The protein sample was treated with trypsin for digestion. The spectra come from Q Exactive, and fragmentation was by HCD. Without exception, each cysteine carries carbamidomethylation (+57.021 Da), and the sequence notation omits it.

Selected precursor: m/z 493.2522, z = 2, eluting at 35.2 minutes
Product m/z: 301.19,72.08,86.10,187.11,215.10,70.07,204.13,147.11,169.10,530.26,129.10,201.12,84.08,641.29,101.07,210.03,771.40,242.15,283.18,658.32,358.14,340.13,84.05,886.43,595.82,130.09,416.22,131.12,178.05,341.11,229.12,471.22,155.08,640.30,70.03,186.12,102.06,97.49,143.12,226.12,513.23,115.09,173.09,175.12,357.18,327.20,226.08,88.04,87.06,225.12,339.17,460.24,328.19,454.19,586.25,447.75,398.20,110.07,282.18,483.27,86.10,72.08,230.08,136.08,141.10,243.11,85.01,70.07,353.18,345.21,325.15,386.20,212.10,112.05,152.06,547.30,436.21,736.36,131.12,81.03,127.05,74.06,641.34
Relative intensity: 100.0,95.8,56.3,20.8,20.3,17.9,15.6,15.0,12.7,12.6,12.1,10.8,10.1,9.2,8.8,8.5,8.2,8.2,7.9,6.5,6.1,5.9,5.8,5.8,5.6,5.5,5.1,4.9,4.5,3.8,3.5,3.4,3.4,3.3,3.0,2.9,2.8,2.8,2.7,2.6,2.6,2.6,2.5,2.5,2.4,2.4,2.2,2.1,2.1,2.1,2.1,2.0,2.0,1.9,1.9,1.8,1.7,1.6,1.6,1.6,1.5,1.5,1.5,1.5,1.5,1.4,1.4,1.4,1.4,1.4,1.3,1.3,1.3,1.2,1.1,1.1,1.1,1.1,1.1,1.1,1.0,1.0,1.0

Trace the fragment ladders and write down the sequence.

Charge 2+ and m/z 493.2522 put the neutral mass of the precursor at 984.490 Da.

The y ladder begins at 19.018 (water plus a proton) and is read from the C-terminus:
y1 147.11: +128.09 = K
y2 204.13: +57.02 = G
y3 301.19: +97.06 = P
y4 416.22: +115.03 = D
y5 530.26: +114.04 = N
y6 658.32: +128.06 = Q
y7 771.40: +113.08 = L/I
y8 886.43: +115.03 = D
From the end of the y ladder to the whole peptide (MH+): 99.07 = V

b ions, from the N-terminus, starting at a proton (1.007):
b2 215.10: +214.09 = perhaps D + V (order unknown)
b3 328.19: +113.09 = L/I

The assignment is VDLQNDPGK, and calculation gives its mass as 984.488 Da. The masses do not tell L from I, so that choice is not read from the ladders.

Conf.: 99%
Peak labels:
70.07	Imm-P
72.08	Imm-V
84.05	Imm-Q-NH3
84.08	Imm-K-NH3
86.10	Imm-L/I
87.06	Imm-N
88.04	Imm-D
101.07	Imm-Q
129.10	y1-H2O
130.09	y1-NH3
147.11	y1
155.08	internal PG
186.12	y2-H2O
187.11	a2
201.12	internal DL-CO
204.13	y2
215.10	b2
229.12	internal DL
230.08	internal ND
242.15	internal LQ
243.11	internal QN
283.18	y3-H2O
301.19	y3
328.19	b3
357.18	internal DLQ
358.14	internal QND
386.20	y7(2+)
398.20	y4-H2O
416.22	y4
471.22	internal DLQN
513.23	y5-NH3
530.26	y5
640.30	y6-H2O
641.29	y6-NH3
658.32	y6
771.40	y7
886.43	y8